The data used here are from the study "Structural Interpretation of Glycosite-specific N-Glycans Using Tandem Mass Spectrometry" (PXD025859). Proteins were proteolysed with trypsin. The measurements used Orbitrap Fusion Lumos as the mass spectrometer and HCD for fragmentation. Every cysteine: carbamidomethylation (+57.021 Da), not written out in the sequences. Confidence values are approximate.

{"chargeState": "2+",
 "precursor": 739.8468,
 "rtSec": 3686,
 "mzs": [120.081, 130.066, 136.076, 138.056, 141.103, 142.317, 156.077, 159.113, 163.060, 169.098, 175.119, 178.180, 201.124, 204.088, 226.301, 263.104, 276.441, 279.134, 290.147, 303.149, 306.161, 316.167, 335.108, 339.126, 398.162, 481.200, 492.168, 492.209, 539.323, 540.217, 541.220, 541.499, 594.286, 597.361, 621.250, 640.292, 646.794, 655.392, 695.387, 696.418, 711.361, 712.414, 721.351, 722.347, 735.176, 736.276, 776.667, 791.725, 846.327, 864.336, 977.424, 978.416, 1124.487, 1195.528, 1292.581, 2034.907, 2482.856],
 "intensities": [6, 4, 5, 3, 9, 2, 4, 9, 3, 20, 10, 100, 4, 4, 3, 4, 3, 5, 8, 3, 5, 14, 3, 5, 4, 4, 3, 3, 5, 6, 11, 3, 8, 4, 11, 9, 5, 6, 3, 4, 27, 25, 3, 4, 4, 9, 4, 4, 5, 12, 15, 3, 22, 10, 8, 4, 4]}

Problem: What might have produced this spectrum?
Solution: SVPAFLQDESDDR
Certainty: 0.99

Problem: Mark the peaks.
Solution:
| m/z | ion |
|---|---|
| 120.081 | Imm-F |
| 159.113 | a2 |
| 169.098 | b2-H2O |
| 175.119 | y1 |
| 290.147 | y2 |
| 316.167 | int. PAF |
| 492.209 | y4 |
| 621.250 | y5 |
| 646.794 | y11^2 |
| 736.276 | y6 |
| 846.327 | y7-H2O |
| 864.336 | y7 |
| 977.424 | y8 |
| 1124.487 | y9 |
| 1195.528 | y10 |
| 1292.581 | y11 |

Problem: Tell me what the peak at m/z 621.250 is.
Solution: The peak at m/z 621.250 belongs to y5, i.e. the last 5 residues (ESDDR), charge 1+.

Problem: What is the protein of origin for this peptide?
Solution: Synaptotagmin-like protein 2 (SYTL2, Q9HCH5, Homo sapiens), residues 562 to 574 (not unique: other genes encoding it, 2).

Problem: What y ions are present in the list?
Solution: y1, y2, y4, y5, y6, y7, y8, y9, y10 and y11.

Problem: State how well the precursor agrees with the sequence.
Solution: +7.1 ppm, based on a calculated m/z of 739.8415.